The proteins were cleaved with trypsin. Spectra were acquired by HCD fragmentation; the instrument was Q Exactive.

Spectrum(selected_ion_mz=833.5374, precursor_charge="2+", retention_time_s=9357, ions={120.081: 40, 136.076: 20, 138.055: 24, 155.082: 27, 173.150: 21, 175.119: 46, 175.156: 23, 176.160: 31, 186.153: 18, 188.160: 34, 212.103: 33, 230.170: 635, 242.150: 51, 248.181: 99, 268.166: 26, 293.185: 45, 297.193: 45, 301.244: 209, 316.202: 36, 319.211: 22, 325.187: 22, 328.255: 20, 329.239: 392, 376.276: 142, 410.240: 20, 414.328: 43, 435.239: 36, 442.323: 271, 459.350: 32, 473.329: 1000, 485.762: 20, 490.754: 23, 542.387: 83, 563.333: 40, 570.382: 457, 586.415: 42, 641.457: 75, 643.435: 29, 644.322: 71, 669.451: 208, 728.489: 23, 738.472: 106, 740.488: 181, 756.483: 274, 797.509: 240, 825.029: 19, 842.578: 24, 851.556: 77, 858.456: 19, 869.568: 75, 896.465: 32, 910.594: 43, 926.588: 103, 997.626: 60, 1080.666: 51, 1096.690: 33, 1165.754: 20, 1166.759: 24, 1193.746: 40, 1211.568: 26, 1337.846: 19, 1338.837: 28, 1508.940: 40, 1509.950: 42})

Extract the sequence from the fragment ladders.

The precursor has m/z 833.5374 and charge 2+, which gives a neutral mass of 1665.060 Da.

We read the y series from the C-terminus, starting from water plus a proton (19.018):
y1 376.276: +357.258 = K(+229.16)
y2 473.329: +97.053 = P
y3 586.415: +113.086 = L/I
y4 643.435: +57.020 = G
y5 740.488: +97.053 = P
y6 797.509: +57.021 = G
y7 910.594: +113.085 = L/I
y8 997.626: +87.032 = S
y9 1096.690: +99.064 = V
y11 1337.846: +241.156 = a gap, perhaps L/I + Q
Intact peptide (MH+) less the final y ion: 328.22 = V with the terminal +229.16

Series: b; read from: N-terminus; start: a proton (1.007):
b1 329.239: +328.232 = V with the terminal +229.16
b2 442.323: +113.084 = L/I
b3 570.382: +128.059 = Q
b4 669.451: +99.069 = V
b5 756.483: +87.032 = S
b6 869.568: +113.085 = L/I
b7 926.588: +57.020 = G
b9 1080.666: +154.078 = a gap, perhaps G + P
b10 1193.746: +113.080 = L/I
From the last b ion to the whole peptide (MH+, less water): 454.31 = a gap, perhaps K(+229.16) + P

The match is [+229.1629]-VLQVSIGPGLPK[+229.1629] (calculated mass 1665.059 Da). Note that the steps do not separate L from I.

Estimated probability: 0.99
Ions assigned:
- int. GP, 155.082
- int. GPG, 212.103
- whole tag, 230.170
- int. LQ, 242.150
- int. IGP, 268.166
- a(1), 301.244
- int. IGPG, 325.187
- b(1), 329.239
- y(1), 376.276
- a(2), 414.328
- b(2), 442.323
- y(2), 473.329
- a(3), 542.387
- b(3), 570.382
- y(3), 586.415
- a(4), 641.457
- y(4), 643.435
- b(4), 669.451
- a(5), 728.489
- b(5)-H2O, 738.472
- y(5), 740.488
- b(5), 756.483
- y(6), 797.509
- precursor-NH3^2+, 825.029
- b(6)-H2O, 851.556
- b(6), 869.568
- y(7), 910.594
- b(7), 926.588
- y(8), 997.626
- b(9), 1080.666
- y(9), 1096.690
- a(10), 1165.754
- a(10) 13C, 1166.759
- b(10), 1193.746
- y(11), 1337.846